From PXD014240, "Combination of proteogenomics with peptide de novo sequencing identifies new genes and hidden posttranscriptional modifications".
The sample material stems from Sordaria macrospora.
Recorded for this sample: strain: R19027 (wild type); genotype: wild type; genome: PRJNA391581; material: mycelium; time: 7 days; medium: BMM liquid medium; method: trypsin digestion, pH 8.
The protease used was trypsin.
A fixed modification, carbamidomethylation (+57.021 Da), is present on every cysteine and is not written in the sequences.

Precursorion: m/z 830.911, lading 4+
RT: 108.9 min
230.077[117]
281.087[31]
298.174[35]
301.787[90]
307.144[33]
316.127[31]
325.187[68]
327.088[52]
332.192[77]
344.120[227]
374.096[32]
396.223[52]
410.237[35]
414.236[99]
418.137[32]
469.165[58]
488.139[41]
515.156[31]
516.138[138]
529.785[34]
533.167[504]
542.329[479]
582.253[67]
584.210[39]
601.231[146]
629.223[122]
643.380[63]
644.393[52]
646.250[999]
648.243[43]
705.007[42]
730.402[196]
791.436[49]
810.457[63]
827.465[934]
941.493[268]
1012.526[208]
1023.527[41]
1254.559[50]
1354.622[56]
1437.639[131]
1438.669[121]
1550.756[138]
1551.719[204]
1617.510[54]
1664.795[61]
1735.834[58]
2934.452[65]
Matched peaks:
230.08: int. DN
298.17: int. PVT
325.19: int. NIP
332.19: y3+
344.12: int. DNN
396.22: int. IANP
414.24: y8++
469.17: b4-CH4SO+
515.16: b4-H2O+
516.14: b4-NH3+
533.17: b4+
542.33: y5+
582.25: b5-CH4SO+
629.22: b5-NH3+
643.38: y6+
646.25: b5+
730.40: y7+
827.47: y8+
941.49: y9+
1012.53: y10+
1438.67: b27++
Top hit: [Acetyl]-M[Oxidation]DNNIPVTGLDDLTAHMDALIANPSTPLNAK - 90%
Formula: C141H230N38O50S2
Monoisotopic mass: 3319.6064 Da
Explained intensity: 74%
Cleavages seen: 10 of 30
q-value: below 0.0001
Organism: Sordaria macrospora
Order not fixed by the main ion series: M1-N4, P6-I21, N29-K31